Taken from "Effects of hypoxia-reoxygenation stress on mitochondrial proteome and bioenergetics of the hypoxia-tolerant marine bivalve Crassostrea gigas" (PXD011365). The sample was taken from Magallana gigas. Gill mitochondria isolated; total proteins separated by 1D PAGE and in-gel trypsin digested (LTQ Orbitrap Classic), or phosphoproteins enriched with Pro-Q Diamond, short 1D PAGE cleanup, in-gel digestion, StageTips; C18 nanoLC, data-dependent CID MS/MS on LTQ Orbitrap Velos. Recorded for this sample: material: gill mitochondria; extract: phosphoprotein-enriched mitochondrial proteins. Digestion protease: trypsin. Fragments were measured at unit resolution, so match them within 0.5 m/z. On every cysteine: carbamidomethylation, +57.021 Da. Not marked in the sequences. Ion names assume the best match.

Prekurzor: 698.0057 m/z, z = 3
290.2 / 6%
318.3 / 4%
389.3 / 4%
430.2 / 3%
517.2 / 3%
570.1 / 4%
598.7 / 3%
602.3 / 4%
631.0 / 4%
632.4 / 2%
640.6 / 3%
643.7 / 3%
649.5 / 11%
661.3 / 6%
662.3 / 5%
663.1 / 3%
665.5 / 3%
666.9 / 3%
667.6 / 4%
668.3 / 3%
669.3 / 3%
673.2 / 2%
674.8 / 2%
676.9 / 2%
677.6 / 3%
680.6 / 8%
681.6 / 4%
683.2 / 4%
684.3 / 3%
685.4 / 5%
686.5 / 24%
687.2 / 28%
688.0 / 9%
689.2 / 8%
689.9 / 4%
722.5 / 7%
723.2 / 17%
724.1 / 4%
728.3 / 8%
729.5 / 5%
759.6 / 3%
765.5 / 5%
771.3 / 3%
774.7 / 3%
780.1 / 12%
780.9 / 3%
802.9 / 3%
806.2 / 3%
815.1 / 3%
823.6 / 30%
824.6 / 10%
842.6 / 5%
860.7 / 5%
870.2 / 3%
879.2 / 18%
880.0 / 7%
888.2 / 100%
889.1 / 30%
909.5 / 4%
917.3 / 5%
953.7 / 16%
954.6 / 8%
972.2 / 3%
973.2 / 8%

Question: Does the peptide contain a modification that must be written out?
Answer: No modification to report.

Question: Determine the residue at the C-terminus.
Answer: Residue: lysine (K).

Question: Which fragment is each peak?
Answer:
mz,ion
602.3,y5
687.2,y12++
723.2,y13++ +A
780.1,y14++ +N
823.6,y15++ +S
888.2,y16++ +E
953.7,y17++ +M
318.3,b2 +WM
649.5,b17+++
879.2,y16-H2O++

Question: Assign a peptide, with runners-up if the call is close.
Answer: WMESNADAEVEDLKAQKK
Probability: 99%

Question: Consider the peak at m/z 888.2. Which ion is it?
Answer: At m/z 888.2 the ion is y16++, which denotes the last 16 residues (ESNADAEVEDLKAQKK), charge 2+.

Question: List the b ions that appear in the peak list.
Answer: b2 and b17.